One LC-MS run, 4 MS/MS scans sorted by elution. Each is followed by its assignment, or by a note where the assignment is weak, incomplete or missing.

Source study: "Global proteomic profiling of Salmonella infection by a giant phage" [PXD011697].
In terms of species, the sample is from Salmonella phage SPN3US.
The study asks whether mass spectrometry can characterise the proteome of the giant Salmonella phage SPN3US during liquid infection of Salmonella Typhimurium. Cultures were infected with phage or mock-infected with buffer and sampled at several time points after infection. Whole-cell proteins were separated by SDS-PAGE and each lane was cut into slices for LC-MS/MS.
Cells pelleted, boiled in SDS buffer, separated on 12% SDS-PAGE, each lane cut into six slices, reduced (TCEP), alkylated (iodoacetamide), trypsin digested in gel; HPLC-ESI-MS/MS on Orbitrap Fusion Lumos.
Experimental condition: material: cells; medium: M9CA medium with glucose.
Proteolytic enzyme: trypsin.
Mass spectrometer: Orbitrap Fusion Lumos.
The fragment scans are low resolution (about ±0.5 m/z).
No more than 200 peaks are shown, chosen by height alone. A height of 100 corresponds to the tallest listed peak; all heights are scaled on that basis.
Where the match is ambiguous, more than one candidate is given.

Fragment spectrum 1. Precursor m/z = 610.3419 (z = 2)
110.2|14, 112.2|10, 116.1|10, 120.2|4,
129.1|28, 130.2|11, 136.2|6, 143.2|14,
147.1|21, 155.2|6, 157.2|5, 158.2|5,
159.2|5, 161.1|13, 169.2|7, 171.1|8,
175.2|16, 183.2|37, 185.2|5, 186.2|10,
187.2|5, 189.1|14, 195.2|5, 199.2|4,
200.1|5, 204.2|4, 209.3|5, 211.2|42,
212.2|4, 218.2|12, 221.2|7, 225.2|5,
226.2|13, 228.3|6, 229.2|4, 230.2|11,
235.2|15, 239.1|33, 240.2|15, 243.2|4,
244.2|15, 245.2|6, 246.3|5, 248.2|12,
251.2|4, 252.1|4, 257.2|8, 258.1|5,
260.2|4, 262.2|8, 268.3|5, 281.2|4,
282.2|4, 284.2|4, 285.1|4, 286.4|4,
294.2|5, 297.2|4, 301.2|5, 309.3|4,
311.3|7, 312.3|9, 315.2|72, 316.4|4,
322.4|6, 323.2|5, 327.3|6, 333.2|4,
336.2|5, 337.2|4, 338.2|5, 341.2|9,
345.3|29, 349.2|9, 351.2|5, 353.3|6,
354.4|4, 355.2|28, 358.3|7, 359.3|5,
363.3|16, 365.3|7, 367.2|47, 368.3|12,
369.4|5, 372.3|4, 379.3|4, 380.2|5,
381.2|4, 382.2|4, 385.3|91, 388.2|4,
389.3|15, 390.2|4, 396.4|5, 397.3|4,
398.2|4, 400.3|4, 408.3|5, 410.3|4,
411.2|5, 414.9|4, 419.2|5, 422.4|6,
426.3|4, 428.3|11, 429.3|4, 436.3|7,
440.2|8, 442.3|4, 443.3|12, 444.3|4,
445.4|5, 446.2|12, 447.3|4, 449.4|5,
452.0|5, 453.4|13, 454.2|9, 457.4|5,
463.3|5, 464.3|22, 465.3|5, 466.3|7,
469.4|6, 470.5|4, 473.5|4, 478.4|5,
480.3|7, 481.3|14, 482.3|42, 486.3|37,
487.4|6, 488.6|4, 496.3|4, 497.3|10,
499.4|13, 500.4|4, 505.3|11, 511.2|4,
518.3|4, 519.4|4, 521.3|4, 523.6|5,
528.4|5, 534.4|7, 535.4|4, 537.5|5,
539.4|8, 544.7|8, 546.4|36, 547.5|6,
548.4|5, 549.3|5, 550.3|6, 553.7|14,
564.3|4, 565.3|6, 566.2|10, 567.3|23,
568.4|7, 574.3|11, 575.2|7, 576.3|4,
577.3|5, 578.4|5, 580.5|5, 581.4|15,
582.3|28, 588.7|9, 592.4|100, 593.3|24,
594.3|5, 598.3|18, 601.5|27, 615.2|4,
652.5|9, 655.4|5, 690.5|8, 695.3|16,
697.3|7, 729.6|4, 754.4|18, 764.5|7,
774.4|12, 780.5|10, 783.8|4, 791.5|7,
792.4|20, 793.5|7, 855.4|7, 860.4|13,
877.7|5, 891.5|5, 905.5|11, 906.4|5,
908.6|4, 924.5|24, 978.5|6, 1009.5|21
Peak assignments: 110.2 (Imm-H), 112.2 (a1), 129.1 (y1-H2O), 147.1 (y1), 183.2 (a2), 211.2 (b2), 218.2 (y2), 284.2 (a3), 312.3 (b3), 315.2 (y3), 428.3 (y4), 429.3 (y4 M+1), 440.2 (b4), 505.3 (y9^2+), 550.3 (b5-H2O), 565.3 (y5), 601.5 (prec-H2O^2+), 652.5 (y6), 655.4 (b6), 774.4 (b7-H2O), 780.5 (y7), 792.4 (b7), 793.5 (b7 M+1), 905.5 (b8), 906.4 (b8 M+1), 1009.5 (y9)
Assignment: [+26.0157]-LATQQSHIPAK - doubtful

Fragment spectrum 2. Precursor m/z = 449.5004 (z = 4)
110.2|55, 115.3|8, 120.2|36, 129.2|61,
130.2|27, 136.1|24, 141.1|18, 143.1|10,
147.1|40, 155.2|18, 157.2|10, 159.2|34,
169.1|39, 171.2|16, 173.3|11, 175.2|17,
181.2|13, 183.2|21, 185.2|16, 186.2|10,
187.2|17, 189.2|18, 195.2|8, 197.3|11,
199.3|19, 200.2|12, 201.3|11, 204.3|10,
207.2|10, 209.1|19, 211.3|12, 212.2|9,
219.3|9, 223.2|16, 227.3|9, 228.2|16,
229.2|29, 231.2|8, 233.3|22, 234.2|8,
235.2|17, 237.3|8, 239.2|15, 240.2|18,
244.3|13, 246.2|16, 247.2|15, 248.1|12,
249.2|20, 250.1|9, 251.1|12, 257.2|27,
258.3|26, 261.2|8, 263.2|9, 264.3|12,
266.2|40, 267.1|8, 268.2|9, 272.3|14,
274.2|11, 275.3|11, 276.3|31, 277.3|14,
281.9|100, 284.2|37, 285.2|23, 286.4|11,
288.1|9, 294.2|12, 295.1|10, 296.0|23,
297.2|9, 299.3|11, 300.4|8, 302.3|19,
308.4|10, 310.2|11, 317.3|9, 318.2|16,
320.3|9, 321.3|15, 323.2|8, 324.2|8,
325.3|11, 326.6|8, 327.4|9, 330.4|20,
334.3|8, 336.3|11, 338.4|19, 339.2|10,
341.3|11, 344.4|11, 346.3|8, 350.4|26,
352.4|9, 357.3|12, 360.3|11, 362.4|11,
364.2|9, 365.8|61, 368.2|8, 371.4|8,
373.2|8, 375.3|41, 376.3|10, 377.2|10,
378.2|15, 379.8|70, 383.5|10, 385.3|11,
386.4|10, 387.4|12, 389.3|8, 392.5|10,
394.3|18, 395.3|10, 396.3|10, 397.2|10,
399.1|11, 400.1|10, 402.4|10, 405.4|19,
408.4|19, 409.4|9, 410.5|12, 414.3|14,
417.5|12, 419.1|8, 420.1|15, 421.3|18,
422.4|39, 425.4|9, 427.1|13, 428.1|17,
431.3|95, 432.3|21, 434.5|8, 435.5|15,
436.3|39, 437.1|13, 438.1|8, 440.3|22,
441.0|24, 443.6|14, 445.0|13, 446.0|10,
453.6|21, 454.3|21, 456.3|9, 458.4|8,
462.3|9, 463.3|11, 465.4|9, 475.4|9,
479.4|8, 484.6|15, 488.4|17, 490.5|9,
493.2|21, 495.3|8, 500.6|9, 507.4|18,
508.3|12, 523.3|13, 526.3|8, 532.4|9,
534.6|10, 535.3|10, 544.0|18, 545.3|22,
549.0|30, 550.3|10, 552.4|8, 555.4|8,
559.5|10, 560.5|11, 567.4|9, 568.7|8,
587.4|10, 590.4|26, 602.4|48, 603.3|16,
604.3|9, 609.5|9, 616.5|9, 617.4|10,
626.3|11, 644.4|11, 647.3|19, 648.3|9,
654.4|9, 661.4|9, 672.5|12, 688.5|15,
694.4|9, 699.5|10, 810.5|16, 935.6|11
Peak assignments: 110.2 (Imm-H), 129.2 (y1-H2O), 147.1 (y1), 266.2 (b2), 276.3 (y2), 375.3 (y3), 376.3 (y3 M+1), 379.8 (b7^2+), 394.3 (b3), 436.3 (b8^2+), 488.4 (y4), 545.3 (y5), 549.0 (b10^2+), 590.4 (b5), 602.4 (y6), 603.3 (y6 M+1), 699.5 (y7)
Assignment: HQKPVPALN[-17.0265]QPGGIVEK - tentative; or HQKPVPALNQ[-17.0265]PGGIVEK - doubtful

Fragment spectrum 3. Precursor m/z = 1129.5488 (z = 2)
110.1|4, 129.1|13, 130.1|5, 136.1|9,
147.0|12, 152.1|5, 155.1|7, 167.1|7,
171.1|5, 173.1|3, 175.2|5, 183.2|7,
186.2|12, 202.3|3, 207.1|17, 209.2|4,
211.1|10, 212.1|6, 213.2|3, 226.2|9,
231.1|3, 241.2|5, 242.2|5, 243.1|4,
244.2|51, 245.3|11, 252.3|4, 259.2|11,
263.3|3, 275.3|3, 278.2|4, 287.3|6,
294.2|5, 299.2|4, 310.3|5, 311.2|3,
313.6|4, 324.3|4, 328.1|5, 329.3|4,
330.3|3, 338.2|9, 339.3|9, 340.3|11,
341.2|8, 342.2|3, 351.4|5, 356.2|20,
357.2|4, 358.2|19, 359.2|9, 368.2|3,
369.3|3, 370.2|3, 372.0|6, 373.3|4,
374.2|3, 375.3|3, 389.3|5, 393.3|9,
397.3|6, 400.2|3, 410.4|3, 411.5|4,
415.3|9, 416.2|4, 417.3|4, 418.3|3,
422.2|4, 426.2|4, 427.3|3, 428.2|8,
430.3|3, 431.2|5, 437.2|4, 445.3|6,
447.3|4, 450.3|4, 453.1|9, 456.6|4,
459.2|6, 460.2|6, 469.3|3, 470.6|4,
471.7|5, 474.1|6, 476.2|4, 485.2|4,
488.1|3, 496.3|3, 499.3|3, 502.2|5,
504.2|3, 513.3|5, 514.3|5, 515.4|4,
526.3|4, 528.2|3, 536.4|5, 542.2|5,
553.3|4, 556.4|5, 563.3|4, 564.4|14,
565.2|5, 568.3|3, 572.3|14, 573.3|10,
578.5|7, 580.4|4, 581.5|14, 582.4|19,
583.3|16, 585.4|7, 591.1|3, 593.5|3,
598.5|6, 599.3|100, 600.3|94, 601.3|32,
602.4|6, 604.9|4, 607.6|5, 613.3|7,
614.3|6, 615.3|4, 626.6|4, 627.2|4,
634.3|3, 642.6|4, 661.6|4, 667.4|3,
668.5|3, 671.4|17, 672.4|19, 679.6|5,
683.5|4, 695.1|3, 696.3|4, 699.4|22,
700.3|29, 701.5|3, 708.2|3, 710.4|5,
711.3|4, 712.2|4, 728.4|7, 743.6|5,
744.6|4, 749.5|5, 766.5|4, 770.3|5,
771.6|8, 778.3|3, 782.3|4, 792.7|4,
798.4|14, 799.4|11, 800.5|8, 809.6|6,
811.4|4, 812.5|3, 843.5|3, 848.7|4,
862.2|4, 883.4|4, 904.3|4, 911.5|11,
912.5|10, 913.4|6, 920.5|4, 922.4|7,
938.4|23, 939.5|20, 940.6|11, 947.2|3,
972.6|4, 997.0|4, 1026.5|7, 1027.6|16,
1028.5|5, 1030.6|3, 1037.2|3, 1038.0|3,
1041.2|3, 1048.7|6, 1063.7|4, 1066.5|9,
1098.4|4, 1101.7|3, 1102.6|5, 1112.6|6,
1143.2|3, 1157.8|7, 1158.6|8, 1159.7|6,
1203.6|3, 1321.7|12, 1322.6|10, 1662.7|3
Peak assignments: 129.1 (y1-H2O), 136.1 (Imm-Y), 147.0 (y1), 186.2 (b2), 226.2 (y2-H2O), 244.2 (y2), 340.3 (y3-H2O), 358.2 (y3), 428.2 (y4-NH3), 445.3 (y4), 485.2 (y5-NH3), 502.2 (y5), 572.3 (a5), 599.3 (y6), 671.4 (a6), 699.4 (b6), 710.4 (y7-H2O), 728.4 (y7), 771.6 (y14-H2O^2+), 798.4 (b7), 911.5 (b8), 920.5 (y9-H2O), 938.4 (y9), 1026.5 (b9)
Assignment: GQYGH[+57.0215]VVIDMYPLEPGSNPK - leaning

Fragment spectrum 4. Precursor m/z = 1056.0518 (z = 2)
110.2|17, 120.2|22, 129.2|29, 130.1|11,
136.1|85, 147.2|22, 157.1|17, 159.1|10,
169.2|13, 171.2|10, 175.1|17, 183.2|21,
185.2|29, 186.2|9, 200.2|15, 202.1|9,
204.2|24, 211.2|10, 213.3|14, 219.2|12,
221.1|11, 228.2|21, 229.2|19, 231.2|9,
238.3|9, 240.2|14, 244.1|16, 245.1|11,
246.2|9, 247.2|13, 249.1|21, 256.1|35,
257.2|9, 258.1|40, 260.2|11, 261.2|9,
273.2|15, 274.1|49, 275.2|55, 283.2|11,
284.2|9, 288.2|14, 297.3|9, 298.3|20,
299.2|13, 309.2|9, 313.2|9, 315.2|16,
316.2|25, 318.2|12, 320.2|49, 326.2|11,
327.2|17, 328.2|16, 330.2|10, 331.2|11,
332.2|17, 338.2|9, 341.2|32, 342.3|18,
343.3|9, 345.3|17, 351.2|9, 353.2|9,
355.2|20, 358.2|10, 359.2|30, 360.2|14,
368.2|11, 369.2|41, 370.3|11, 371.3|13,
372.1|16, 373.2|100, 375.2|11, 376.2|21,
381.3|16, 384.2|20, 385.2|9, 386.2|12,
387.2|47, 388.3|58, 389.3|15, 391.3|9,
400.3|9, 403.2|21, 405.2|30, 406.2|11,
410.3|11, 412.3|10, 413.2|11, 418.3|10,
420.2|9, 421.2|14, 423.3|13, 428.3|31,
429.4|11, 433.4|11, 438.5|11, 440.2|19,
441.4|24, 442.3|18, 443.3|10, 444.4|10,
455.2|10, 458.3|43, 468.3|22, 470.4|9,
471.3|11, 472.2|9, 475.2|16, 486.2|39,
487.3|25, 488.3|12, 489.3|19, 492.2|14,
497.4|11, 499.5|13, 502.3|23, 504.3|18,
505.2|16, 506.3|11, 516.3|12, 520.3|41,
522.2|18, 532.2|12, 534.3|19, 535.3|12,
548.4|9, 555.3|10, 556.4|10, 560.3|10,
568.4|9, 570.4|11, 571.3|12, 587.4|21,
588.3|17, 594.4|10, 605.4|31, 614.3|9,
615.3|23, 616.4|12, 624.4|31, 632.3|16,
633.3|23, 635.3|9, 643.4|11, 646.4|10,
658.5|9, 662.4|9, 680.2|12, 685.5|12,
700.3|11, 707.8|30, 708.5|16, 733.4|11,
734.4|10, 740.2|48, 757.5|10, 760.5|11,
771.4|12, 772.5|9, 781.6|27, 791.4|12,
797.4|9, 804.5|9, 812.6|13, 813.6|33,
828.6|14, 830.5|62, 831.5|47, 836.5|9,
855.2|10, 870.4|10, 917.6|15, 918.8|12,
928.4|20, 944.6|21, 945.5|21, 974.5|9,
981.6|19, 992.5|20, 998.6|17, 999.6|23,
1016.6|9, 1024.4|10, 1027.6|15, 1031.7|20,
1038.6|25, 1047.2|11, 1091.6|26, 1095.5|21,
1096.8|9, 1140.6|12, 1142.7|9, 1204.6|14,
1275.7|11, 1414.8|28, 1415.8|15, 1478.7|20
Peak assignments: 120.2 (Imm-F), 147.2 (y1), 204.2 (y2), 211.2 (b2-H2O), 258.1 (y3-NH3), 275.2 (y3), 288.2 (a3), 316.2 (b3), 359.2 (a4), 369.2 (b4-H2O), 387.2 (b4), 388.3 (y4), 389.3 (y4 M+1), 458.3 (a5), 468.3 (b5-H2O), 486.2 (b5), 487.3 (y5), 520.3 (y10^2+), 605.4 (a6), 615.3 (b6-H2O), 624.4 (y6), 633.3 (b6), 740.2 (y15^2+), 771.4 (y7), 813.6 (y16^2+), 981.6 (y9), 1016.6 (b10), 1038.6 (y10), 1047.2 (prec-H2O^2+), 1095.5 (y11)
Assignment: LN[+0.9840]SAVFPSAQGGPLM[+15.9949]HVIAGK - fairly confident
Molecular formula: C94H151N25O28S; Matched intensity: 24%